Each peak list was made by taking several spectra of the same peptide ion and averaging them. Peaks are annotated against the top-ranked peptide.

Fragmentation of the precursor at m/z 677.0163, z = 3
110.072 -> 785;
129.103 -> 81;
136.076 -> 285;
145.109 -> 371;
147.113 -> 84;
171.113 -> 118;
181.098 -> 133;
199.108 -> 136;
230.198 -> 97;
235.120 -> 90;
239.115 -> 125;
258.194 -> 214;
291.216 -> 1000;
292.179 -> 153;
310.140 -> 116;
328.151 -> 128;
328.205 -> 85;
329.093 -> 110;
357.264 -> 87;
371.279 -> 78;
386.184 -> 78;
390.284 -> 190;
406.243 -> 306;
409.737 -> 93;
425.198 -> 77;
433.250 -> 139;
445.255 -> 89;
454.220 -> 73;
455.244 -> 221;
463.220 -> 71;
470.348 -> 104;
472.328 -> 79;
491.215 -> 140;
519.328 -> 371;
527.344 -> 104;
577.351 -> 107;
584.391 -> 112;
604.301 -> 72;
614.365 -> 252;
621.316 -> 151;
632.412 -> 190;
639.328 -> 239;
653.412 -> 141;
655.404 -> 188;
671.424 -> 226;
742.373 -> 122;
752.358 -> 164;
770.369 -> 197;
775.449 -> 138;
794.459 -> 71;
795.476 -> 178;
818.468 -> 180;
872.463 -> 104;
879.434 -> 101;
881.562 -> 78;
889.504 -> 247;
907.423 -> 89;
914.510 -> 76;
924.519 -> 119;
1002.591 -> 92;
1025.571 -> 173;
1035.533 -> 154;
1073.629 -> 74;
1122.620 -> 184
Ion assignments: 291.216 (y1+ +K(+144.10)), 406.243 (y2+ +D), 519.328 (y3+ +I), 632.412 (y4+ +I), 795.476 (y5+ +Y), 924.519 (y6+ +E), 1025.571 (y7+ +T), 1122.620 (y8+ +P), 292.179 (b1+ +(+144.10)-F), 455.244 (b2+ +Y), 639.328 (b4+ +PS), 770.369 (b5+ +M), 907.423 (b6+ +H), 454.220 (b6++), 621.316 (b4-H2O+), 752.358 (b5-H2O+), 742.373 (a5+), 879.434 (a6+), 171.113 (int. PT-CO), 181.098 (int. PT-H2O), 199.108 (int. PT), 235.120 (int. HP), 310.140 (int. PTE-H2O), 328.151 (int. PTE), 491.215 (int. PTEY), 604.301 (int. PTEYI), 110.072 (imm. H), 136.076 (imm. Y), 145.109 (tag ion)
Sequence: (+144.10)-FYPSMHPTEYIIDK(+144.10) - almost certain, 99%
Modifications: an iTRAQ 4-plex tag on the N-terminus and an iTRAQ 4-plex tag on K14; Elemental formula: C90[13C]6H141N19[15N]2O25S; Calculated monoisotopic mass: 2028.0270 Da

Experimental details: Source species: Plasmodium falciparum. Frag. method: HCD.